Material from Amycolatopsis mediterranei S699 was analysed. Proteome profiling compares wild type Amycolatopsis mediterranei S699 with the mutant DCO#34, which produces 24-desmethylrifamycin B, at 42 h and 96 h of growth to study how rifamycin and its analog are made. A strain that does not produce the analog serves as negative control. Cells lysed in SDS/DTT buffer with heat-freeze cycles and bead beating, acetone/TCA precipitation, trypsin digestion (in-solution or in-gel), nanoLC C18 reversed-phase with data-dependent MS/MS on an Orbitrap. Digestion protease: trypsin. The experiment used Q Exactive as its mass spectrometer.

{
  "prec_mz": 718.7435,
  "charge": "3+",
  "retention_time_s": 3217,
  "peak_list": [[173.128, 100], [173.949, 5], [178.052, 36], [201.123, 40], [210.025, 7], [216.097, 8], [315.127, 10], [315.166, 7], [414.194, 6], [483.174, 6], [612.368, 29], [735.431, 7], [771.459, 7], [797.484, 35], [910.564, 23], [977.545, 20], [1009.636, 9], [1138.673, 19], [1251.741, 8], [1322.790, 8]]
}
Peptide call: TVAENVAFALEVIGKPGPTIK
Probability correct: 0.90
Modifications: none; Chemical formula: C99H164N24O29; Backbone bonds with an ion: 9 of 20; Protein match: Cell division ATP-binding protein FtsE (ftsE, A0A9R0NSD5); Stretches of unproven order: T1-V2, A3-A7, G14-K15, P16-K21
Peaks accounted for: 612.368 is y6 | 797.484 is y8 | 910.564 is y9 | 1009.636 is y10 | 1138.673 is y11 | 1251.741 is y12 | 1322.790 is y13 | 735.431 is y14++ | 977.545 is y19++ | 201.123 is b2 | 173.128 is a2 | 315.127 is int. AEN | 414.194 is int. VAEN